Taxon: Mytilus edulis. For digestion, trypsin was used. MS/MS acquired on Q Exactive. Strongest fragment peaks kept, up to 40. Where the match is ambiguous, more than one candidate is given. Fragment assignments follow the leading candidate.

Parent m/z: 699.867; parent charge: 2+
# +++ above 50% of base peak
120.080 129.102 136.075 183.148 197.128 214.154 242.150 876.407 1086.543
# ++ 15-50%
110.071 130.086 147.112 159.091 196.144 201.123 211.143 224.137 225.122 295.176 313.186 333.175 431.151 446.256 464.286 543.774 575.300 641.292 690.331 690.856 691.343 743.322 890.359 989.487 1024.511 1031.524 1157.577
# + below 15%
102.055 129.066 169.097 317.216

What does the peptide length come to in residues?
12 residues.

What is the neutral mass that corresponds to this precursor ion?
1397.719 Da, calculated as (m/z − 1.00728) × 2.

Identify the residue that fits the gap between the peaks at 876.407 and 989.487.
That is a gap of 113.080, so it matches leucine or isoleucine (L/I) (residue mass 113.084).

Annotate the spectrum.
| m/z | ion |
|---|---|
| 147.112 | y1+ |
| 333.175 | y3+ |
| 446.256 | y4+ |
| 575.300 | y5+ |
| 690.331 | y6+ |
| 876.407 | y7+ |
| 989.487 | y8+ |
| 1086.543 | y9+ |
| 543.774 | y9++ |
| 1157.577 | y10+ |
| 242.150 | b2+ |
| 313.186 | b3+ |
| 129.102 | y1-H2O+ |
| 130.086 | y1-NH3+ |
| 224.137 | b2-H2O+ |
| 225.122 | b2-NH3+ |
| 295.176 | b3-H2O+ |
| 214.154 | a2+ |
| 690.856 | precursor-H2O++ |
| 169.097 | int(AP) |
| 183.148 | int(PI-CO) |
| 211.143 | int(PI) |
| 431.151 | int(WDE) |
| 641.292 | int(PIWDE) |
| 102.055 | imm E |
| 159.091 | imm W |

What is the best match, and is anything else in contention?
QLAPIWDELGEK
Estimated confidence: 0.99